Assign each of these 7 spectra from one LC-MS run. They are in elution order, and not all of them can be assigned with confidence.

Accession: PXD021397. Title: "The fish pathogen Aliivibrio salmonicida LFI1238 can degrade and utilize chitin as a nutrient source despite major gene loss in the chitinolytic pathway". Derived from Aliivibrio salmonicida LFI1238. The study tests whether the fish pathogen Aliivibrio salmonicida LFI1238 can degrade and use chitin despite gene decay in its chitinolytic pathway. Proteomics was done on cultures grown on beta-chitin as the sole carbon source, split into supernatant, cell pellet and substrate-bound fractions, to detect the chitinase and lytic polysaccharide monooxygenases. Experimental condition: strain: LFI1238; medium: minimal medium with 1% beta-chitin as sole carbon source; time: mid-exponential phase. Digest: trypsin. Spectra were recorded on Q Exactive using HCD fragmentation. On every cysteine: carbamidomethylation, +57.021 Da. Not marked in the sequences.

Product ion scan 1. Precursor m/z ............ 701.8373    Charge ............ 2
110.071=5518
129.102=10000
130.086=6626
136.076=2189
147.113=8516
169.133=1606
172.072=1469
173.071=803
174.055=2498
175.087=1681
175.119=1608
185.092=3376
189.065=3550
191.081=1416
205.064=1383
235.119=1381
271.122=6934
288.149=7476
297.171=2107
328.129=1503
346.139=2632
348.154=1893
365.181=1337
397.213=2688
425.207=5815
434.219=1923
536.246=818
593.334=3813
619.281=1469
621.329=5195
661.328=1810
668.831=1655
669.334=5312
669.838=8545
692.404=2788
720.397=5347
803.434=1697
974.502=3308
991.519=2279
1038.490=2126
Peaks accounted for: none
Suggested sequence: no peptide assigned

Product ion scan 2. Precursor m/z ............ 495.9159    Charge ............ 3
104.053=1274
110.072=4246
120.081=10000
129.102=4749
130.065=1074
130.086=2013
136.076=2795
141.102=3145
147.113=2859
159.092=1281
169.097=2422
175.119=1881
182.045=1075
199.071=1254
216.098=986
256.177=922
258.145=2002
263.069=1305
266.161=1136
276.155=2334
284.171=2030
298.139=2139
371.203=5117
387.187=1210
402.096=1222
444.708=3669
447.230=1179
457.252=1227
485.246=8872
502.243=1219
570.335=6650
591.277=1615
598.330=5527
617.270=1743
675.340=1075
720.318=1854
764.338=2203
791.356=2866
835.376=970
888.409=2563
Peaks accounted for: none
Suggested sequence: unidentified

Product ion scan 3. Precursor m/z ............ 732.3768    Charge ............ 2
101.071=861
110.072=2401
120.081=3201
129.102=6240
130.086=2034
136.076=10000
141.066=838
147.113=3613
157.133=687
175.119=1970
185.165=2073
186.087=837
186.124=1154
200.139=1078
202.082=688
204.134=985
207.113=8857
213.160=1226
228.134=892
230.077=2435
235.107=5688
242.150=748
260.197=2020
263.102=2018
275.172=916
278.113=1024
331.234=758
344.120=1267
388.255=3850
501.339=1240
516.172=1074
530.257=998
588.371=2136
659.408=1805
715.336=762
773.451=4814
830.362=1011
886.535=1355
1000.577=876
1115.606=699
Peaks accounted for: y1 147.11; y2 260.20; y3 388.26; b2 235.11; y1-H2O 129.10; y1-NH3 130.09; a2 207.11; int QL 242.15; Imm-Q 101.07; Imm-F 120.08; Imm-Y 136.08
Suggested sequence: FSTDYLTTFQLK
Posterior probability: 45%

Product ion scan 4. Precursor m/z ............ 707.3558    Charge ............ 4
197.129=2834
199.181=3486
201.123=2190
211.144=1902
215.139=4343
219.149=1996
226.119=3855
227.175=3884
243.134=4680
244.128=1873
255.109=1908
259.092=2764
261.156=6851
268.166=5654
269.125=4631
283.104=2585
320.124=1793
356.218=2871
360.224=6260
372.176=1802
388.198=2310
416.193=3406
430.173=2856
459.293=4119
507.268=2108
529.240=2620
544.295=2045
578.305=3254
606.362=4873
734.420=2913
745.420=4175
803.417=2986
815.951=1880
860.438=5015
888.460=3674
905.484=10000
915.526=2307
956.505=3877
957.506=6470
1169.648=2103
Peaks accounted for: y2 261.16; y3 360.22; y4 459.29; y5 606.36; y7 734.42; y9 905.48; y2-NH3 244.13; y9-NH3 888.46; b3-H2O 268.17; int PGN 269.13; int FGD 320.12; int IEE 372.18; int QWT 416.19; int DQW 430.17
Suggested sequence: ATIEEFGDQWTKPGNFVGNGAFVVNK at M+1
Posterior probability: 30%
Close rivals: EPIPVIPTCHYMM(ox)GGVPTQVSGQAIK, 5%; EPIPVIPTCHYM(ox)MGGVPTQVSGQAIK, 5%

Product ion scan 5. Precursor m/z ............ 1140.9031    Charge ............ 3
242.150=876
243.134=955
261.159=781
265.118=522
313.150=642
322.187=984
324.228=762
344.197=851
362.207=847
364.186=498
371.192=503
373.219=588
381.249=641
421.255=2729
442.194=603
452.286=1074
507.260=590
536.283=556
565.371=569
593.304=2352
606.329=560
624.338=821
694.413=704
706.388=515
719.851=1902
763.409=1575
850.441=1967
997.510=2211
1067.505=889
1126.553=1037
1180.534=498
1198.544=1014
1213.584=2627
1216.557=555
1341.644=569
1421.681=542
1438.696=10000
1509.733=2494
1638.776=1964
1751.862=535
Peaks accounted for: none
Suggested sequence: no confident match
Some peaks fit a peptide that may have been co-isolated: LFTYVSETGSMPILGAIEAPQSEFSGLGDVFR [z=3] - b2 261.16; y2 322.19; b3 362.21; y3 421.26; y4 536.28; y5 593.30; b5 624.34; y6 706.39; y7 763.41; y8 850.44; y9 997.51; y10 1126.55; y11 1213.58; b11 1216.56; y12 1341.64; y13 1438.70; y14 1509.73; y15 1638.78; y16 1751.86

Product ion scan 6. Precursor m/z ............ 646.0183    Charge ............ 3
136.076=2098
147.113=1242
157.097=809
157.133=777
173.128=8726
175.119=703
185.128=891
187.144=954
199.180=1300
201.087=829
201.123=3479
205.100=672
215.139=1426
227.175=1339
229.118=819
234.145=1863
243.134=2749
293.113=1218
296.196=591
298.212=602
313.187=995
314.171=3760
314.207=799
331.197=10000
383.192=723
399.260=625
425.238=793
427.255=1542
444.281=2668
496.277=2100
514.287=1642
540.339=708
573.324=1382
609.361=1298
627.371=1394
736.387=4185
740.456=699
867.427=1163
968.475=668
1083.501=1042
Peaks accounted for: none
Suggested sequence: unidentified

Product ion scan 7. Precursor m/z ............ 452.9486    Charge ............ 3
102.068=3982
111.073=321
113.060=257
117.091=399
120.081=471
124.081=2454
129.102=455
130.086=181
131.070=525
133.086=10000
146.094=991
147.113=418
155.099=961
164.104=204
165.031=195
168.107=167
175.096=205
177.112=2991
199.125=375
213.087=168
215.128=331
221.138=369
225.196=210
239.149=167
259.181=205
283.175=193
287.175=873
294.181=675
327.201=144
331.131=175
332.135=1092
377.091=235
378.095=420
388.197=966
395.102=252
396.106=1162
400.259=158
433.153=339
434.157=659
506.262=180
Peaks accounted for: none
Suggested sequence: no peptide assigned